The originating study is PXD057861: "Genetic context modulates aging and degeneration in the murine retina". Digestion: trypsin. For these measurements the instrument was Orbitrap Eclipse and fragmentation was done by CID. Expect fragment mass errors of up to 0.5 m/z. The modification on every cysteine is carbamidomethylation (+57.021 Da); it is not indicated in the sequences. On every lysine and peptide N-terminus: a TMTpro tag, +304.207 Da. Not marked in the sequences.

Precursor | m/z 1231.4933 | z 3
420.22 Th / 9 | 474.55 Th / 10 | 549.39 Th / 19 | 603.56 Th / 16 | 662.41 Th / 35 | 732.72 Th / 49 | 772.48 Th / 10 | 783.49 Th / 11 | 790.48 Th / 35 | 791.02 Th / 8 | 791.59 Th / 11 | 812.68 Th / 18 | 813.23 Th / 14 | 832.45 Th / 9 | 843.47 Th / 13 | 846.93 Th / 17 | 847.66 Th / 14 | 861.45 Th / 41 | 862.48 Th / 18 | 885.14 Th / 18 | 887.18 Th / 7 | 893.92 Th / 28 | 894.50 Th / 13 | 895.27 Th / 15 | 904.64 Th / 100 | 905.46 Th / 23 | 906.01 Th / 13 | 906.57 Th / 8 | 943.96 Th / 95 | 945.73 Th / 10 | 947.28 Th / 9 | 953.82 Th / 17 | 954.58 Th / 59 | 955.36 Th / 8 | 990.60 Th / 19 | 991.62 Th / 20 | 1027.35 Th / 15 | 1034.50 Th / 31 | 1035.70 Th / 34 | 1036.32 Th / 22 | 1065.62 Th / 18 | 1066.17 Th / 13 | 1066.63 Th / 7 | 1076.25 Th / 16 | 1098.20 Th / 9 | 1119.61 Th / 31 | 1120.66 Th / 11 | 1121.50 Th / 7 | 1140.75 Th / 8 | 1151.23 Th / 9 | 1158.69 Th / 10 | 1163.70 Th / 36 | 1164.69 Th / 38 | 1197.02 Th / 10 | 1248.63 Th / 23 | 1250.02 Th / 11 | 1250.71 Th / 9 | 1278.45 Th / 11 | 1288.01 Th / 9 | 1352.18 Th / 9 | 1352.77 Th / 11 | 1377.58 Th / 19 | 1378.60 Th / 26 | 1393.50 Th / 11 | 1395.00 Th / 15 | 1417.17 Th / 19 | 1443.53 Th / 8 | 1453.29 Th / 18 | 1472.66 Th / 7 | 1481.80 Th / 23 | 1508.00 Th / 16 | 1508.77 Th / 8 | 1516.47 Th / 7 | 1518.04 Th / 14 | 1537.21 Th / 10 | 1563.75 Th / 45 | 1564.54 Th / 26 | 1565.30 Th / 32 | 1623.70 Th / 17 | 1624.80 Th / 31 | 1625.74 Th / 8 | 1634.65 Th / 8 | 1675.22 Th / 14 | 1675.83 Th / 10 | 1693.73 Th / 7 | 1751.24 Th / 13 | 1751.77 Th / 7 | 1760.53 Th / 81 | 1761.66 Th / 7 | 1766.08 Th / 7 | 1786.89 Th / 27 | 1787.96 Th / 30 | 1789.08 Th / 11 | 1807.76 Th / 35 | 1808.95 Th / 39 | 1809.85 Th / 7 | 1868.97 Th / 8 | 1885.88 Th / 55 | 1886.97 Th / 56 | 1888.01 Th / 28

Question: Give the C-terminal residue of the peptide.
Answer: Arginine (R)

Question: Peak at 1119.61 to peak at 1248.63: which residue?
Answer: Gap: 129.02 | Match: glutamate (E) | Residue mass: 129.04

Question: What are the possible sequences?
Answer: DEIQDEEDDDDYVDEGEEEEEEEEEGLR
Probability: 99%
Other possibilities: n/a

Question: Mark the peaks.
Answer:
ion	m/z
y7+	861.45
y8+	990.60
y9+	1119.61
y10+	1248.63
y11+	1377.58
y13+	1563.75
y14++	846.93
y15+	1807.76
y15++	904.64
y17++	1035.70
y25++	1516.47
b1+	420.22
b2+	549.39
b3+	662.41
b4+	790.48
b6+	1034.50
b7+	1163.70
b10+	1508.77
b11+	1623.70
b12+	1786.89
b13+	1885.88
b15++	1065.62
b17++	1158.69
b20++	1352.18
y7-H2O+	843.47
b4-H2O+	772.48
a8+	1250.71
y7+ iso1	862.48
y9+ iso1	1120.66
b12+ iso1	1787.96
y15+ iso1	1808.95
b13+ iso1	1886.97

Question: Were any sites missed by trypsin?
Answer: Count: 0.

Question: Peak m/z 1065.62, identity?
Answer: Assignment for m/z 1065.62: b15++, i.e. the first 15 residues (DEIQDEEDDDDYVDE), charge 2+.

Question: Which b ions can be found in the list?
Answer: b1, b2, b3, b4, b6, b7, b10, b11, b12, b13, b15, b17 and b20.